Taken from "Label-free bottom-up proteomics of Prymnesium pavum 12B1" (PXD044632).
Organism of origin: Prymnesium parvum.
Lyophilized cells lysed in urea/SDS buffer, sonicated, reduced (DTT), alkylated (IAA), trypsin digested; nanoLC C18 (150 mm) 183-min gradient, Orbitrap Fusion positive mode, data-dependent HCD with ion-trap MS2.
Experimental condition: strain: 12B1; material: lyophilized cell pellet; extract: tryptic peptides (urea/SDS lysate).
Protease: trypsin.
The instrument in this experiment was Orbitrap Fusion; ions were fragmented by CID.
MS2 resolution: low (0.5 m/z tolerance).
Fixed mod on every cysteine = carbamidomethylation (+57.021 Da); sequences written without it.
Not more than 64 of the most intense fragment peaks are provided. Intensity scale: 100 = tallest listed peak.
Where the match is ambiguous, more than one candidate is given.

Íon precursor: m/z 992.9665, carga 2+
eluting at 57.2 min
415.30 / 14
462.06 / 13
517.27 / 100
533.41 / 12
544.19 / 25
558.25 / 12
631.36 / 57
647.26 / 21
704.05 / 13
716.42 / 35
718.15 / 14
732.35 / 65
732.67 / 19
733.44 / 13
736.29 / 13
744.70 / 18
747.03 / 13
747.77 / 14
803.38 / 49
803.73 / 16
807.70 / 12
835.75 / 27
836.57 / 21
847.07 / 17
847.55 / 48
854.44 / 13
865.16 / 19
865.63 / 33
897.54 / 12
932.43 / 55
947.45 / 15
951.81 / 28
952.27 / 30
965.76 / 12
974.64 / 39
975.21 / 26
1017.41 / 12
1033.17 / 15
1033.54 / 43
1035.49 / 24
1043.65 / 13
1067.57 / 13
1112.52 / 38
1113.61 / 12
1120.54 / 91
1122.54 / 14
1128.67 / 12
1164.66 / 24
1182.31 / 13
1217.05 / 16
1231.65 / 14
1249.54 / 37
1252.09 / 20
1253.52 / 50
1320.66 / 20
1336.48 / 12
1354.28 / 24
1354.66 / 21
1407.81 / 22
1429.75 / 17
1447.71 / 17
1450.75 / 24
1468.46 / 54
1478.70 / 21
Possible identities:
  TYLEASAESTEATNPTTAK	very strong
Modified residues: none
Formula: C83H133N21O35
Precursor mass error: -4.5 ppm
Explained intensity: 47%
Bond coverage: 10 of 18
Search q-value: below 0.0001
Protein match: Uncharacterized protein (AB1Y20_006457, A0AB34J0P6)
Residues: 33-51
Peak annotations: [(517.27, "y(5)"), (631.36, "y(6)"), (647.26, "b(6)-H2O"), (732.35, "y(7)"), (736.29, "b(7)"), (803.38, "y(8)"), (932.43, "y(9)"), (952.27, "b(9)"), (1033.54, "y(10)"), (1035.49, "b(10)-H2O"), (1120.54, "y(11)"), (1249.54, "y(12)"), (1253.52, "b(12)"), (1320.66, "y(13)"), (1336.48, "b(13)-H2O"), (1354.66, "b(13)"), (1468.46, "b(14)"), (1478.70, "y(15)")]